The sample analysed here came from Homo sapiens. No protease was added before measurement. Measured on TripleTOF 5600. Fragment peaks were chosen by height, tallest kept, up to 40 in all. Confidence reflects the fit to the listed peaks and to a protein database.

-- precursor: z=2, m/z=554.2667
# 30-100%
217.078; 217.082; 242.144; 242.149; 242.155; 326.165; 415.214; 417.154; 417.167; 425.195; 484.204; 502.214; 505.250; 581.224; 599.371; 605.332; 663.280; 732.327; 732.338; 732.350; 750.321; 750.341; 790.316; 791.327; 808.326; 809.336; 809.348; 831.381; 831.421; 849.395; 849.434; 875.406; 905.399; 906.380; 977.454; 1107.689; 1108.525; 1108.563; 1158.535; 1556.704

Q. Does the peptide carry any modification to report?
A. The answer is no.

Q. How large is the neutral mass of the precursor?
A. With 1.00728 as the proton mass, (m/z − 1.00728) × 2 = 1106.519 Da.

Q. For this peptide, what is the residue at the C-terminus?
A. A (alanine).

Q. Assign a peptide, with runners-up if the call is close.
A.
* SEEAYIDPIA 99%

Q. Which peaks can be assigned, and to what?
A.
| m/z | ion |
|---|---|
| 217.08 | b2 |
| 415.21 | y4 |
| 417.17 | b4 |
| 790.32 | b7-H2O |
| 808.33 | b7 |
| 905.40 | b8 |

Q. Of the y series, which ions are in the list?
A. y4.

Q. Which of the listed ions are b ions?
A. b2, b4, b7 and b8.